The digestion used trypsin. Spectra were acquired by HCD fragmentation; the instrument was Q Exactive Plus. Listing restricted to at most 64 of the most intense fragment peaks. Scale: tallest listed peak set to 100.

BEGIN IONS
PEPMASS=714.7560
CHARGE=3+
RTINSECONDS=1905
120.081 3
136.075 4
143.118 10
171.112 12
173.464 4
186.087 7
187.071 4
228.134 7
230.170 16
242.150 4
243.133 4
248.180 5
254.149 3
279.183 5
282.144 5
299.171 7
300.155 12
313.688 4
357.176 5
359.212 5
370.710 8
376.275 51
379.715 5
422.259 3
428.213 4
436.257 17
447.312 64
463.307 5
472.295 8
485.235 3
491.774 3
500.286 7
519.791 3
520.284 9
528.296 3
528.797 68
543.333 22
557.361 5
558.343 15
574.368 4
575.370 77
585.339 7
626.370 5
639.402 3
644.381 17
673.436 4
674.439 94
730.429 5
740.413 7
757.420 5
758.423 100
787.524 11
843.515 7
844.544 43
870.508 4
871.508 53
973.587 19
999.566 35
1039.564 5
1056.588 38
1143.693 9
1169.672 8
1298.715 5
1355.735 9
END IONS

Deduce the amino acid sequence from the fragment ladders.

Precursor record: m/z 714.7560 | charge 3+ | neutral mass 2141.246 Da.

y ladder, read from the C-terminal end, beginning with water plus a proton (19.018):
y1 376.275: +357.257 = K(+229.16)
y2 447.312: +71.037 = A
y3 575.370: +128.058 = Q
y4 674.439: +99.069 = V
y5 787.524: +113.085 = L/I
y6 844.544: +57.020 = G
y7 973.587: +129.043 = E
y9 1143.693: +170.106 = a gap, perhaps A + V, or G + L/I
Subtract the last y ion from the whole peptide (MH+): 998.56 = residues left unassigned

The b series is read from the N-terminus and starts from a proton (1.007):
b1 359.212: +358.205 = E with the terminal +229.16
b2 472.295: +113.083 = L/I
b3 543.333: +71.038 = A
b4 644.381: +101.048 = T
b5 758.423: +114.042 = N
b6 871.508: +113.085 = L/I
b7 999.566: +128.058 = Q
b8 1056.588: +57.022 = G
b9 1169.672: +113.084 = L/I
b10 1298.715: +129.043 = E
b11 1355.735: +57.020 = G

Peptide match (+229.16)-ELATNIQGLEGIVQAK(+229.16); calc. mass 2141.246 Da. The masses do not tell L from I, so that choice is not read from the ladders.

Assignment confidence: confident, 99%
Annotation: 376.28 = y1+, 447.31 = y2+, 575.37 = y3+, 674.44 = y4+, 787.52 = y5+, 844.54 = y6+, 973.59 = y7+, 1143.69 = y9+, 359.21 = b1+, 472.30 = b2+, 543.33 = b3+, 644.38 = b4+, 758.42 = b5+, 871.51 = b6+, 999.57 = b7+, 1056.59 = b8+, 1169.67 = b9+, 1298.72 = b10+, 1355.74 = b11+, 557.36 = y3-H2O+, 558.34 = y3-NH3+, 626.37 = b4-H2O+, 740.41 = b5-H2O+, 1039.56 = b8-NH3+, 730.43 = a5+, 843.52 = a6+, 143.12 = internal-GL-CO, 171.11 = internal-GL, 186.09 = internal-QG, 187.07 = internal-EG, 228.13 = internal-NI, 242.15 = internal-IQ, 243.13 = internal-LE, 282.14 = internal-GLE-H2O, 299.17 = internal-IQG, 300.16 = internal-GLE, 357.18 = internal-GLEG, 428.21 = internal-QGLE, 230.17 = whole tag